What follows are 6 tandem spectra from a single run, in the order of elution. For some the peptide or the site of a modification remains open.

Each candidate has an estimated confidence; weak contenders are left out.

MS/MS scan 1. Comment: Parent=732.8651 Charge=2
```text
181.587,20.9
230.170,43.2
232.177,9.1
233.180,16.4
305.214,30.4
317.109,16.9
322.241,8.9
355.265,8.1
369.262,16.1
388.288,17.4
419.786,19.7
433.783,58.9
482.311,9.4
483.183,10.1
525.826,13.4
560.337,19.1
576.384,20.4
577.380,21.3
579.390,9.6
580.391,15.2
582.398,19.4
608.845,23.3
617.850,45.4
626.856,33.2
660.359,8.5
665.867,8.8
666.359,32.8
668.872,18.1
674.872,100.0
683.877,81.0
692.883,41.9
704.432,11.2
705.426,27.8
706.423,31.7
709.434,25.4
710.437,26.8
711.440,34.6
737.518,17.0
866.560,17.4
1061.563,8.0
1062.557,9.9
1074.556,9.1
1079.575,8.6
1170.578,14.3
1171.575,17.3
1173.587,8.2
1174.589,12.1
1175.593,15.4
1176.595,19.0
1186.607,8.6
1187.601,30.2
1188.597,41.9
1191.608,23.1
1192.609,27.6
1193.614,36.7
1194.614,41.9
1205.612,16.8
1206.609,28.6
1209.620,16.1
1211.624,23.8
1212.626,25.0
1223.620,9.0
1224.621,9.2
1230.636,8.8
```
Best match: (+304.21)-K(+304.21)EPSS(+79.97)DN, 85% / (+304.21)-K(+304.21)EPS(+79.97)SDN, 5%
These differ only in where the modification sits.
Labelled peaks for the leading candidate: {"tag ion": 305.214, "y3-H3PO4": 317.109, "b4^2": 525.826, "b5-H3PO4^2": 560.337, "b6-H3PO4^2": 617.850, "precursor-H3PO4^2": 683.877, "b1": 737.518, "b2": 866.560}

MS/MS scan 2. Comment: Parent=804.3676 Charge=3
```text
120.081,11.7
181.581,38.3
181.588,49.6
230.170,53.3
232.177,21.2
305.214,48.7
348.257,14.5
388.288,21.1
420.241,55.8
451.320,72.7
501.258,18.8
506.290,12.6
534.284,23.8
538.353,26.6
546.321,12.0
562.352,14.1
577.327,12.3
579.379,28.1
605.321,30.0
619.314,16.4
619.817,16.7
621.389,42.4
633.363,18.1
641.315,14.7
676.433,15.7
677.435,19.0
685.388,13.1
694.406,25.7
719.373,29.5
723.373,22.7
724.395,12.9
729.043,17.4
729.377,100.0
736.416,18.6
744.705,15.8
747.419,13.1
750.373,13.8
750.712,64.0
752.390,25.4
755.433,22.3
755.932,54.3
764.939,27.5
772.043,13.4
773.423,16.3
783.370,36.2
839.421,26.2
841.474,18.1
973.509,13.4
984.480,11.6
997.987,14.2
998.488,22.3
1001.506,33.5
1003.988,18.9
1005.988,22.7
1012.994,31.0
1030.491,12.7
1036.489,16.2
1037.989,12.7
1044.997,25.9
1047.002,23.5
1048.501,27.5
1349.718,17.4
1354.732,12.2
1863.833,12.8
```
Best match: (+304.21)-DNAFSS(+79.97)SNRM(+15.99)TDM(+15.99)SK(+304.21), 50% / (+304.21)-DNAFSSS(+79.97)NRM(+15.99)TDM(+15.99)SK(+304.21), 35% / (+304.21)-DNAFSSSNRM(+15.99)T(+79.97)DM(+15.99)SK(+304.21), 10%
These differ only in where the modification sits.
Labelled peaks for the leading candidate: {"F immonium": 120.081, "tag ion": 305.214, "b1": 420.241, "y1": 451.320, "a2": 506.290, "b2": 534.284, "y2": 538.353, "a3": 577.327, "b3": 605.321, "y3-CH4SO": 621.389, "y3": 685.388, "a4": 724.395, "y4-CH4SO": 736.416, "b4": 752.390, "b5": 839.421, "y6-H2O": 1030.491, "y6": 1048.501}

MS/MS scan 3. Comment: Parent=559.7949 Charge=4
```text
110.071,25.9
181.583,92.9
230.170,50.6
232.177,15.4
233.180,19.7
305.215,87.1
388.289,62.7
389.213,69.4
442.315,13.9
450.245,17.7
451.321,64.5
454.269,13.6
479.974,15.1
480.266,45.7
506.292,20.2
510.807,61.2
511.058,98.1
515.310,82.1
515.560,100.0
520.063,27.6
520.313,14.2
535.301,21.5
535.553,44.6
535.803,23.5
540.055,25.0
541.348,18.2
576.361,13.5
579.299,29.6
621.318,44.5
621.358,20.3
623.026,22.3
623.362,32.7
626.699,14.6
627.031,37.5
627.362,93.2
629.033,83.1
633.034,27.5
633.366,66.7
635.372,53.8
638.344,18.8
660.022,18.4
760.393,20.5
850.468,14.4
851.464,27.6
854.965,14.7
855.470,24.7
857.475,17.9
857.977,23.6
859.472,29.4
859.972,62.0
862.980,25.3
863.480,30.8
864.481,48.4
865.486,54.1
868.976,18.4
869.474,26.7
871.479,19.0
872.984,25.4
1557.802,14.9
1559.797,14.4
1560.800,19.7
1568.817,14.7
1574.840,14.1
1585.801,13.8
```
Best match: (+304.21)-SNDRLS(+79.97)ES(+79.97)K(+304.21)K(+304.21), 90%
Labelled peaks: {"tag ion": 305.215, "b4^2": 389.213, "y2^2": 442.315, "y1": 451.321, "b6-H3PO4^2": 480.266, "b2": 506.292, "precursor-H3PO4^4": 535.301, "precursor-H3PO4^4+i": 535.553, "precursor-H3PO4^4+2i": 535.803, "y4-H3PO4^2": 541.348, "b3": 621.318, "b4-NH3": 760.393}

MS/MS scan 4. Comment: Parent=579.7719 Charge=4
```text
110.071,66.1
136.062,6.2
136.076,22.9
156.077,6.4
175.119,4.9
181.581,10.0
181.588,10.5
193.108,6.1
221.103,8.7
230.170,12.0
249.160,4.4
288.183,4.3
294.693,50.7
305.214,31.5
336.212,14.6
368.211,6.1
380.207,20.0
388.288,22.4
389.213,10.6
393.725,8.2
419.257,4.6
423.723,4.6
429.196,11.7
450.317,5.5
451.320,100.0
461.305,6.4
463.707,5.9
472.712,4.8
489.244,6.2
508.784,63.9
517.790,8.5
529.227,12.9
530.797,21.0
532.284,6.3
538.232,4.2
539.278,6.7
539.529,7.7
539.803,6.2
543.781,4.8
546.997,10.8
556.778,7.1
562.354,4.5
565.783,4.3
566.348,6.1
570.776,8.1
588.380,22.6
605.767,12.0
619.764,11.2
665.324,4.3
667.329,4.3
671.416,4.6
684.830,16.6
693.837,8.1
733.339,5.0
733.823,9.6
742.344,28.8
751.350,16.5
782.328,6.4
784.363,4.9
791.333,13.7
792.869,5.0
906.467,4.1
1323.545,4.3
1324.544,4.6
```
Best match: (+304.21)-NRS(+79.97)DSMYLDDM(+15.99)HK(+304.21), 60% / (+304.21)-NRSDS(+79.97)MYLDDM(+15.99)HK(+304.21), 40%
These differ only in where the modification sits.
Labelled peaks for the leading candidate: {"H immonium": 110.071, "Y immonium": 136.076, "b2^2": 288.183, "y2^2": 294.693, "tag ion": 305.214, "y3-CH4SO^2": 336.212, "y3^2": 368.211, "b4-H3PO4^2": 380.207, "b1": 419.257, "b5-H3PO4^2": 423.723, "b4^2": 429.196, "y1": 451.320, "b5-H2O^2": 463.707, "b5^2": 472.712, "b6-H3PO4^2": 489.244, "b6-H2O^2": 529.227, "b6^2": 538.232, "b7-H3PO4^2": 570.776, "y2": 588.380, "b7^2": 619.764, "y3-CH4SO": 671.416, "b9-H3PO4^2": 684.830, "b9^2": 733.823, "b10-H2O^2": 782.328, "b10^2": 791.333}

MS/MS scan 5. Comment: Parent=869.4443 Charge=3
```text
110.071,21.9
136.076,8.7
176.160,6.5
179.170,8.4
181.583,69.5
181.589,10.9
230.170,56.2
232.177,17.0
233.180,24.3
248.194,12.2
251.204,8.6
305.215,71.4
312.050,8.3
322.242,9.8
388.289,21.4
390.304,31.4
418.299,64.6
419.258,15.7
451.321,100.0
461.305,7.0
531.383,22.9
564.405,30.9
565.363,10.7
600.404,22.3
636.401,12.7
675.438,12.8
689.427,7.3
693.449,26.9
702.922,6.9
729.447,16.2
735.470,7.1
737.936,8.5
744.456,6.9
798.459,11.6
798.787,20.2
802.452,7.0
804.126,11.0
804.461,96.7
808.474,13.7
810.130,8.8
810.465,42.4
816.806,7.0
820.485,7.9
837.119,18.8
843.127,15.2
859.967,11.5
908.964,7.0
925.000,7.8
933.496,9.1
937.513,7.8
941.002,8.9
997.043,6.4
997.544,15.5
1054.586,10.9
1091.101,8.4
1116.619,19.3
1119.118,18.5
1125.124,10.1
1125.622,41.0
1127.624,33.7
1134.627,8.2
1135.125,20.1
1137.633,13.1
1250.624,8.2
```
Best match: (+304.21)-IIS(+79.97)EK(+304.21)NES(+79.97)EDEIK(+304.21), 99%
Labelled peaks: {"tag ion": 305.215, "a1": 390.304, "b1": 418.299, "y1": 451.321, "b2": 531.383, "y2": 564.405, "b3-H3PO4": 600.404, "y3-H2O": 675.438, "y3": 693.449, "b7-H3PO4^2": 702.922, "b4-H3PO4": 729.447, "y4": 808.474, "y5": 937.513}

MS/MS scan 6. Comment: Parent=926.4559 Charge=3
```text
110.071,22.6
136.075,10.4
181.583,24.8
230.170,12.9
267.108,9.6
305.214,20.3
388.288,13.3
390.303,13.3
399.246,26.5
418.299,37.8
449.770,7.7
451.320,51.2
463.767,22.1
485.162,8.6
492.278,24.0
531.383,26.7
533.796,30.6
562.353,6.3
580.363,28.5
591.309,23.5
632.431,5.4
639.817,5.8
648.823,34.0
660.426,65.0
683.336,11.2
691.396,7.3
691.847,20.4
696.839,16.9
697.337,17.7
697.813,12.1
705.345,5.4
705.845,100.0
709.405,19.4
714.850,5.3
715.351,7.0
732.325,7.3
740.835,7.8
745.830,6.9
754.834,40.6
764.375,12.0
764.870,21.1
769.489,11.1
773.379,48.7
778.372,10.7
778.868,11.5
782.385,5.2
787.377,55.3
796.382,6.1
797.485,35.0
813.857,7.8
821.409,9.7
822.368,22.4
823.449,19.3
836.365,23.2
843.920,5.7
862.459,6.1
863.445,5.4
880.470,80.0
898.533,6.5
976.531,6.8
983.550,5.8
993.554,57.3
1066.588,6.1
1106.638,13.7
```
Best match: (+304.21)-IIEHEGT(+79.97)DDNYILGNEEK(+304.21), 99%
Labelled peaks: {"H immonium": 110.071, "Y immonium": 136.075, "EH internal": 267.108, "tag ion": 305.214, "a1": 390.303, "b4^2": 399.246, "b1": 418.299, "y1": 451.320, "b5^2": 463.767, "b6^2": 492.278, "b2": 531.383, "b7-H3PO4^2": 533.796, "y2-H2O": 562.353, "y2": 580.363, "b8-H3PO4^2": 591.309, "a3": 632.431, "b9-H3PO4^2": 648.823, "b3": 660.426, "y3-H2O": 691.396, "b9^2": 697.813, "b10-H3PO4^2": 705.845, "y3": 709.405, "b10-H2O^2": 745.830, "b10^2": 754.834, "a4": 769.489, "b11-H3PO4^2": 787.377, "b4": 797.485, "y4": 823.449, "b11^2": 836.365, "b12-H3PO4^2": 843.920, "y5-H2O": 862.459, "y5-NH3": 863.445, "y5": 880.470, "y6-NH3": 976.531, "b6": 983.550, "y6": 993.554, "b7-H3PO4": 1066.588, "y7": 1106.638}

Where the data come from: Material from Plasmodium falciparum 3D7 was analysed. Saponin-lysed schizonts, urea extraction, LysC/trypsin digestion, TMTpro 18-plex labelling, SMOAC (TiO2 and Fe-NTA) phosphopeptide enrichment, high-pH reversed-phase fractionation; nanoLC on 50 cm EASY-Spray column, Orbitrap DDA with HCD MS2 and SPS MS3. Experimental condition: strain: 3D7; material: schizonts; treatment: compound 2 for 2 h then washout for 15 min; extract: phosphopeptides (SMOAC TiO2 and Fe-NTA), high pH reversed-phase fraction; tmt mix: PKG-GFP control, pkg T695A and pkg T695E lines (rapamycin treated), 3 biological x 2 technical replicates; fraction: 4. The enzyme used for digestion was trypsin. Setup: Orbitrap Eclipse, HCD.